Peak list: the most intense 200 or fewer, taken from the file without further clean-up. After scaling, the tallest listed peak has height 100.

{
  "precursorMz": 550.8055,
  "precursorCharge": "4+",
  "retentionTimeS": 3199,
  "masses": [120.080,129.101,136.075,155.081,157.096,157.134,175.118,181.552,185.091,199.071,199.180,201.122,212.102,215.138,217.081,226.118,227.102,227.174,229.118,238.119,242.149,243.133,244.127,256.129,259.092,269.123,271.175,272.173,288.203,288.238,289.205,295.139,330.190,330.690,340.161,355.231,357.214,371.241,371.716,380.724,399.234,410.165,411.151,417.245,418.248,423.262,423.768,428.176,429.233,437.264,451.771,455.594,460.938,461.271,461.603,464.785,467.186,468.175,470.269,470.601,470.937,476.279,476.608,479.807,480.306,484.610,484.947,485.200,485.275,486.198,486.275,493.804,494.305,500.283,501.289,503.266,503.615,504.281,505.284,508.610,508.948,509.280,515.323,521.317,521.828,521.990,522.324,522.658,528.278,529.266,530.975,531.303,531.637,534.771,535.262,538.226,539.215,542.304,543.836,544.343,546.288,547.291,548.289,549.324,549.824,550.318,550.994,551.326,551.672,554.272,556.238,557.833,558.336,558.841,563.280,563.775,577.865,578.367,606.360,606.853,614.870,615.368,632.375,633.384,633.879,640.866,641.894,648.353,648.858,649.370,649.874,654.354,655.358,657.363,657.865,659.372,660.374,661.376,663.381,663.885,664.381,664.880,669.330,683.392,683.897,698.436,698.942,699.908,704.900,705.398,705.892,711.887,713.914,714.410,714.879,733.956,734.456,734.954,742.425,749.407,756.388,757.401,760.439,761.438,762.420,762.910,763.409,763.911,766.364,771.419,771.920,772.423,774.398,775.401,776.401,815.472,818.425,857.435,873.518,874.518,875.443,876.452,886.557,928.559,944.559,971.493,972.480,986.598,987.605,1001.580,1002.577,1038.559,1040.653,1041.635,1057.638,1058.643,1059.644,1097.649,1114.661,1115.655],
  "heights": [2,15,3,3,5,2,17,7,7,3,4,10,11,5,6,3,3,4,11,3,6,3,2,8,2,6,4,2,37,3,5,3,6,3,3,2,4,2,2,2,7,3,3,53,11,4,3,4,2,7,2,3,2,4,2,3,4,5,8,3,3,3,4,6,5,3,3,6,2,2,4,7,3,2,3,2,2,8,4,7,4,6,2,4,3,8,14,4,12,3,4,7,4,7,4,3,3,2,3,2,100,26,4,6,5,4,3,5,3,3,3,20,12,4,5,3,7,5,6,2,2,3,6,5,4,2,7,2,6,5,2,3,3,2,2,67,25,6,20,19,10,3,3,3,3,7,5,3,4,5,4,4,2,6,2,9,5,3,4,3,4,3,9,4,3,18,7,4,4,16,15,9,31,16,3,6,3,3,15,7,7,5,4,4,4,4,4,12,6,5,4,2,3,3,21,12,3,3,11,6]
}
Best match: LDKFKQLLAGPNTDLEELR (prob. 99%)
Modified residues: none; Monoisotopic mass: 2199.1899 Da; Mass error: +1.3 ppm; Matched intensity: 66%; Species: Homo sapiens; Neutral mass: 2199.193 Da
Peak assignments: imm(F) 120.080; GP internal 155.081; y1 175.118; TD-H2O internal 199.071; LL-CO internal 199.180; a2 201.122; PN internal 212.102; LE-CO internal 215.138; TD internal 217.081; AGP internal 226.118; LL internal 227.174; b2 229.118; QL internal 242.149; LE internal 243.133; DK internal 244.127; EE internal 259.092; GPN internal 269.123; y2-NH3 271.175; y2 288.203; y2+i 289.205; y5^2 330.190; y5^2+i 330.690; AGPN internal 340.161; QLL internal 355.231; b3 357.214; b6-H2O^2 371.716; b6^2 380.724; y3-H2O 399.234; y3 417.245; y3+i 418.248; PNTD internal 428.176; b7^2 437.264; b4-H2O 486.275; b8^2 493.804; b8^2+i 494.305; b4 504.281; b4+i 505.284; y4-H2O 528.278; y4-NH3 529.266; y9-H2O^2 534.771; y9-NH3^2 535.262; y4 546.288; y4+i 547.291; y4+2i 548.289; b10^2 557.833; b10^2+i 558.336; b10^2+2i 558.841; y10-H2O^2 563.280; b11^2 606.360; b5 632.375; y5 659.372; y5+i 660.374; y5+2i 661.376; b12^2 663.381; b12^2+i 663.885; b12^2+2i 664.381; b12^2+3i 664.880; b13-H2O^2 704.900; b13-NH3^2 705.398; y13-H2O^2 711.887; b6-H2O 742.425; y6-H2O 756.388; b6 760.439; b6+i 761.438; b14-H2O^2 762.420; b14-NH3^2 762.910; b14-NH3^2+i 763.409; b14-NH3^2+2i 763.911; b14^2 771.419; b14^2+i 771.920; b14^2+2i 772.423; y6 774.398; y6+i 775.401; y6+2i 776.401; y7-H2O 857.435; b7 873.518; b7+i 874.518; y7 875.443; y7+i 876.452; b8 986.598; b8+i 987.605; b9 1057.638; b9+i 1058.643; b9+2i 1059.644; b10 1114.661; b10+i 1115.655
Probably mixed in: SPALQILLTNTKVPR, charge 3, m/z 551.00; its peaks: b2 185.091; b3 256.129; y2 272.173; y3 371.241; y7 815.472; y8 928.559; y9 1041.635

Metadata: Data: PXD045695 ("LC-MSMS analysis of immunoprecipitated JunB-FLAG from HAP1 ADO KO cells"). In terms of species, the sample is from Homo sapiens. Conditions of this sample: strain: HAP1; material: cells; genotype: ADO knockout, transfected with JUNB-FLAG plasmid; health: chronic myelogenous leukemia derived cell line; treatment: non-targeting control siRNA; dose: 25 nM siRNA; medium: IMDM; extract: JUNB-FLAG immunoprecipitation (Flag-Trap), Arg-C digest. Instrument: Orbitrap Eclipse (fragmentation by HCD).